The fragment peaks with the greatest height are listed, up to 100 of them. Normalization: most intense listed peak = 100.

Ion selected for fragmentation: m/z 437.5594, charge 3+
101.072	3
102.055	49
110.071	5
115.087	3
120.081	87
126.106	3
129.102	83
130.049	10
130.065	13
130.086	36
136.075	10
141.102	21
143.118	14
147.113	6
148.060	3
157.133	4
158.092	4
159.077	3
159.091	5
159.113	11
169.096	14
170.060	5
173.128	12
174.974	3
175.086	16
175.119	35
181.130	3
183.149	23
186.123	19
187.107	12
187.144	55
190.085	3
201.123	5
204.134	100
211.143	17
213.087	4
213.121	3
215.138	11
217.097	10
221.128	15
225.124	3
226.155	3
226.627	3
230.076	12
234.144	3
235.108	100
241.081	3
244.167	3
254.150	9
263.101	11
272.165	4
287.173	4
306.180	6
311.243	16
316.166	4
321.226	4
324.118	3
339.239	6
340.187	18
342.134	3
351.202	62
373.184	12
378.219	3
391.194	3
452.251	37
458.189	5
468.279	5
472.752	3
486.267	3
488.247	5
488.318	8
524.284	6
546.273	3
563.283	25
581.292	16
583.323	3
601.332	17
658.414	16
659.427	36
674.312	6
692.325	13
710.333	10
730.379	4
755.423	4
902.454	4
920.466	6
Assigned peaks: nothing assigned
Likeliest peptide: unidentified
Neutral mass: 1309.656 Da

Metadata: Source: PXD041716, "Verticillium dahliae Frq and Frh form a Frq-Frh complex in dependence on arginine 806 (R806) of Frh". Source species: Verticillium dahliae JR2. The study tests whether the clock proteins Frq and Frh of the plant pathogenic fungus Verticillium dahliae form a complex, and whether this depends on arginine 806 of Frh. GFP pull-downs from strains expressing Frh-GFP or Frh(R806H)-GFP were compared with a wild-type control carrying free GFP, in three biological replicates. Experimental condition: strain: JR2; material: mycelium; medium: simulated xylem medium; time: 2 days; extract: GFP pull-down eluate. Digest: trypsin. Instrument used: Q Exactive HF. Multiply charged fragments may be listed at their singly charged m/z, since the data were charge-deconvoluted.